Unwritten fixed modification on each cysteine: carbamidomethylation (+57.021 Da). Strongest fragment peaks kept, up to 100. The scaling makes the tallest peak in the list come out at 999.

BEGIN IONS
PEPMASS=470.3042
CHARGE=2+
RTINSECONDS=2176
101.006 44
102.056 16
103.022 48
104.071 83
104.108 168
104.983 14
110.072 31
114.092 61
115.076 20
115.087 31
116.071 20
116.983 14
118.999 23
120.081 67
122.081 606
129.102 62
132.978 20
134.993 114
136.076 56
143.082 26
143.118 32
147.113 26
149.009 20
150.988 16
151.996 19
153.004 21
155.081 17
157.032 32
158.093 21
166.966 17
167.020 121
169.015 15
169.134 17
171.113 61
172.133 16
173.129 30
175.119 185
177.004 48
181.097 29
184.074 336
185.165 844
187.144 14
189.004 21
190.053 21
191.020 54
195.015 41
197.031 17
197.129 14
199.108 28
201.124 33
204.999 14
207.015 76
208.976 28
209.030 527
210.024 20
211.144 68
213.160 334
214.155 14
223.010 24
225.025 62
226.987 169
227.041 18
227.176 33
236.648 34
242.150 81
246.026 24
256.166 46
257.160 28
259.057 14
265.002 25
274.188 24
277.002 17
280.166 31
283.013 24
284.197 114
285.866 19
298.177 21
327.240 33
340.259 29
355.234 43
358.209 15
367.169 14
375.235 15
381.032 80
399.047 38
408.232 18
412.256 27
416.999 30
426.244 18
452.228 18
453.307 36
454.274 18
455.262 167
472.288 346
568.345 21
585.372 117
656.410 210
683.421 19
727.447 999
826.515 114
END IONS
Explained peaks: 175.12 y1 +R, 274.19 y2 +V, 375.24 y3 +T, 472.29 y4 +P, 236.65 y4^2+, 585.37 y5 +L, 656.41 y6 +A, 727.45 y7 +A, 826.52 y8 +V, 213.16 b2 +IV, 284.20 b3 +A, 355.23 b4 +A, 158.09 y1-NH3, 257.16 y2-NH3, 358.21 y3-NH3, 454.27 y4-H2O, 455.26 y4-NH3, 568.35 y5-NH3, 185.17 a2, 327.24 a4, 115.09 internal-AA-CO, 143.08 internal-AA, 143.12 internal-VA-CO, 171.11 internal-VA, 173.13 internal-TV-CO, 181.10 internal-PT-H2O, 199.11 internal-PT, 201.12 internal-TV, 211.14 internal-LP, 242.15 internal-VAA, 256.17 internal-AAL, 280.17 internal-PTV-H2O, 298.18 internal-PTV
First choice: IVAALPTVR
Confidence: firm
Other contenders: none found
PTMs: none
Formula: C43H78N12O11
Calculated mass: 938.5913 Da
Share of listed intensity explained: 52%
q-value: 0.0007
Precursor neutral mass: 938.594 Da

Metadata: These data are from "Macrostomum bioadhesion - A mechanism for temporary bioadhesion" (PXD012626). The specimen is from Macrostomum lignano. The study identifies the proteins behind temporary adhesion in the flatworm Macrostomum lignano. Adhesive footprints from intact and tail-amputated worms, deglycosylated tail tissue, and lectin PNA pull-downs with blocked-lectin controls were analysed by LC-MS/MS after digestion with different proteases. Conditions of this sample: strain: DV1. The peptides result from digestion with trypsin. The fragmentation method was HCD, and the measurements were made on Q Exactive.